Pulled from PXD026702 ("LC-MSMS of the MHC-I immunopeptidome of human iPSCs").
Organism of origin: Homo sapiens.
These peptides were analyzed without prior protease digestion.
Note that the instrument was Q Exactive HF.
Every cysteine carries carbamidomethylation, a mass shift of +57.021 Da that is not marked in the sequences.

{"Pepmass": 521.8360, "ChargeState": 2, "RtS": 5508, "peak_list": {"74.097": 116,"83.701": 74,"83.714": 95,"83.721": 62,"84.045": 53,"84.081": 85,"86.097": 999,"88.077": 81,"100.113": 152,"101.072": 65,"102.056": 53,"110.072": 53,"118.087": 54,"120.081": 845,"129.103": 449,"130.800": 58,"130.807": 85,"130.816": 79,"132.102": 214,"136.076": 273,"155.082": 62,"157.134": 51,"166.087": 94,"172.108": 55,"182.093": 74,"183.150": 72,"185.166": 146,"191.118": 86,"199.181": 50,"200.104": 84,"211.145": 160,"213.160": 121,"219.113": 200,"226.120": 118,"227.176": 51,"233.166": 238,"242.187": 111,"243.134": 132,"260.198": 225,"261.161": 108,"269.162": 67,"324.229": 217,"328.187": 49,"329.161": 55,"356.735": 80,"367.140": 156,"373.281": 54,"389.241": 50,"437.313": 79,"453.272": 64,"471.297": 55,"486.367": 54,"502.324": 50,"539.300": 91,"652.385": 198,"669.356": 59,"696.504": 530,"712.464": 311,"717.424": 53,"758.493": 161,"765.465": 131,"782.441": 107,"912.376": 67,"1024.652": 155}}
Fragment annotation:
  132.102 y(1) +L
  260.198 y(2) +K
  373.281 y(3) +I
  486.367 y(4) +I
  696.504 y(6) +PL
  200.104 b(2) +QA
  242.187 y(2)-H2O
  182.093 b(2)-H2O
  329.161 b(3)-H2O
  539.300 b(5)-H2O
  652.385 b(6)-H2O
  765.465 b(7)-H2O
  101.072 a(1)
  172.108 a(2)
  183.150 PL-CO internal
  191.118 AF-CO internal
  199.181 LI-CO internal
  211.145 PL internal
  219.113 AF internal
  227.176 LI internal
  324.229 PLI internal
  437.313 PLII internal
  471.297 FPLI internal
  84.045 imm(Q-NH3)
  84.081 imm(K-NH3)
  86.097 imm(L/I)
  120.081 imm(F)
Best match: QAFPLIIKL [almost certain, 99%]
Modifications: none
Chemical formula: C52H87N11O11
Precursor mass error: -1.2 ppm
Bond coverage: 6 of 8
Protein: FAST kinase domain-containing protein 3, mitochondrial (FASTKD3, Q14CZ7)
Protein's organism: Homo sapiens
Order not fixed by the main ion series: Q1-A2, P4-L5